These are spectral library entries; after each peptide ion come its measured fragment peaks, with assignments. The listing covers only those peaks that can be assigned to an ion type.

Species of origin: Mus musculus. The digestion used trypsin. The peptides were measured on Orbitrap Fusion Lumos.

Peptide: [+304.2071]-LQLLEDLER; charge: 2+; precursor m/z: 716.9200
175.119; 675 [y1]
305.214; 165 [whole tag]
358.159; 112 [int LED]
390.303; 121 [a1]
417.245; 999 [y3]
418.298; 366 [b1]
471.244; 61 [int LLED]
515.244; 83 [y4-NH3]
532.271; 309 [y4]
546.357; 358 [b2]
659.440; 409 [b3]
661.316; 85 [y5]
772.526; 217 [b4]
774.400; 112 [y6]
887.487; 91 [y7]
901.568; 155 [b5]
997.536; 91 [y8-H2O]
998.519; 75 [y8-NH3]
1015.539; 206 [y8]
1016.591; 509 [b6]
1129.673; 70 [b7]
1258.708; 172 [b8]
Match probability: 0.99